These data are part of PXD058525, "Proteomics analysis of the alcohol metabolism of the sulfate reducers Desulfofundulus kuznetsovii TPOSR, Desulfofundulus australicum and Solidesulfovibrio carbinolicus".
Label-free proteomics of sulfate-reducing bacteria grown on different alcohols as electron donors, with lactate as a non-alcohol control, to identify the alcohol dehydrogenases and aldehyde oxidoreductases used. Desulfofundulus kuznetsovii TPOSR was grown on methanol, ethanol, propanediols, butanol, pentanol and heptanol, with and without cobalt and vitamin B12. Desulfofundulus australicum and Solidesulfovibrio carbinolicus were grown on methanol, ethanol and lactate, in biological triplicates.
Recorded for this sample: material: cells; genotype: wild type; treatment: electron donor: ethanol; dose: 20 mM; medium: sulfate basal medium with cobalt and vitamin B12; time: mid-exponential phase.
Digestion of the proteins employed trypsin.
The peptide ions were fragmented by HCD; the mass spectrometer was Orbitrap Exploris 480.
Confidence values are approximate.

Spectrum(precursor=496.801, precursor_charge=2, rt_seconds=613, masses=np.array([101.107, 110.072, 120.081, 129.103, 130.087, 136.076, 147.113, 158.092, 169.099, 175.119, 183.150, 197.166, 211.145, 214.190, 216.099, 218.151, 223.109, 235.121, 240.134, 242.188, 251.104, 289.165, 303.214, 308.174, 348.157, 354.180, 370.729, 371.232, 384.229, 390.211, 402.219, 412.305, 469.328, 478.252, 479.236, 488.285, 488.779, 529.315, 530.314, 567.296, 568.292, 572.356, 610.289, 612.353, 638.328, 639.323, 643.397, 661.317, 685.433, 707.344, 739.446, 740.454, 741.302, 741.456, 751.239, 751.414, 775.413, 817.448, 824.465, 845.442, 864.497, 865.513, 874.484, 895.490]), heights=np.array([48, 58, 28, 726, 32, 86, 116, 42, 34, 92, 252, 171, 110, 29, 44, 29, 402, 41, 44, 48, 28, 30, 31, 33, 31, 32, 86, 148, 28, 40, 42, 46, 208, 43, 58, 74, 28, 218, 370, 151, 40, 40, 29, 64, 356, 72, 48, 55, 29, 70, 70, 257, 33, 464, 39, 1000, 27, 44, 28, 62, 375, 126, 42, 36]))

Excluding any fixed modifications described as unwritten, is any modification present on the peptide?
Nope.

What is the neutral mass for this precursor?
Subtract 1.00728 from the m/z and multiply the result by 2: 991.587 Da.

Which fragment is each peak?
175.119: y(1), 567.296: y(4), 638.328: y(5), 751.414: y(6), 864.497: y(7), 242.188: b(2), 158.092: y(1)-NH3, 101.107: a(1), 214.190: a(2), 488.285: p-NH3^2, 136.076: imm(Y)

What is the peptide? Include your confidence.
1. KILAYTQR - firm, 98%

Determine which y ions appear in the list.
y1, y4, y5, y6 and y7.

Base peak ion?
That peak, m/z 751.414, is y(6): the last 6 residues (LAYTQR), charge 1+.

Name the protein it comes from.
Phenylacetate-coenzyme A ligase (C3Y92_17860, A0A4P6HP09, Solidesulfovibrio carbinolicus), residues 98 to 105.

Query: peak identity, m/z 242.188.
m/z 242.188 is identified as b(2), representing the first 2 residues (KI), charge 1+.